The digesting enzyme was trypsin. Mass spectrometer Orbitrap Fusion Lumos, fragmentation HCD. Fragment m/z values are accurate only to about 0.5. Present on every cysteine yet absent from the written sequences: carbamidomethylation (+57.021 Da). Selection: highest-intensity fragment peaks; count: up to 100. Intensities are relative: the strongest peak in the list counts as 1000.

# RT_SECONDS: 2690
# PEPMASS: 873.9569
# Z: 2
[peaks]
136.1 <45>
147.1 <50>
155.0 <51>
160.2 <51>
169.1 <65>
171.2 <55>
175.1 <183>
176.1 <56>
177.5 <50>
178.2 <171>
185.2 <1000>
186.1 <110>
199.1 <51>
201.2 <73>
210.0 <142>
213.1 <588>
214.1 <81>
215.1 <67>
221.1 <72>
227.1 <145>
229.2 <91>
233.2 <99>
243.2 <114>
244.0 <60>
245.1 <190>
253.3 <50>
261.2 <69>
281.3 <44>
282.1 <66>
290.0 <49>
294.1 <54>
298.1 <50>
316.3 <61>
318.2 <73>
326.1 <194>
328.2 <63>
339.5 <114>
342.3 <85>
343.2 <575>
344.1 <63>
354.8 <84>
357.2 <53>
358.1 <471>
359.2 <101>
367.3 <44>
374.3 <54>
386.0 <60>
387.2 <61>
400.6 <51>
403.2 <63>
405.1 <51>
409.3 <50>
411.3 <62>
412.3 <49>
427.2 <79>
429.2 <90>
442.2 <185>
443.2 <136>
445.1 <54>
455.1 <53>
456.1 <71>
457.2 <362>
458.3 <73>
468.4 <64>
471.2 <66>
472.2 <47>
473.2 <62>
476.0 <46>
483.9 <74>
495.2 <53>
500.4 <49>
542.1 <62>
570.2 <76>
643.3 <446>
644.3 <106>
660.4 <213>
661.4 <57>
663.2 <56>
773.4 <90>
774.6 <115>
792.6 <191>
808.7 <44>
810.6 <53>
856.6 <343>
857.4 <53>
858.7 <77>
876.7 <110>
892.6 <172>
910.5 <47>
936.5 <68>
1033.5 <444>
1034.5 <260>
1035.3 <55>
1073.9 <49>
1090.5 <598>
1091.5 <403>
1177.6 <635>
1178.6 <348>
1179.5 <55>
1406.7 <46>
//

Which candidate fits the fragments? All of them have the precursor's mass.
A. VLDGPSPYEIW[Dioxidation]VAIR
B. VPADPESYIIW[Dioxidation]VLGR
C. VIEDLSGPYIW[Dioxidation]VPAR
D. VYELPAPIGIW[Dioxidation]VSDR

Answer: C (VIEDLSGPYIW[Dioxidation]VPAR). Matched fragment ions of the b and y series: 6 for A, 3 for B, 14 for C and 3 for D.

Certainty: fairly high
Peaks accounted for: a2 at 185.2; y10 at 1177.6; y9 at 1090.5; b2 at 213.1; y3 at 343.2; y5-NH3 at 643.3; y8 at 1033.5; y9 M+1 at 1091.5; b4 at 457.2; y10 M+1 at 1178.6; y8 M+1 at 1034.5; y5 at 660.4; y3-NH3 at 326.1; y4 at 442.2; y1 at 175.1; y5-NH3 M+1 at 644.3; a4 at 429.2; y6 at 773.4; b3 at 342.3; b5 at 570.2; b4 M+1 at 458.3; y7 at 936.5; y5 M+1 at 661.4; imm(Y) at 136.1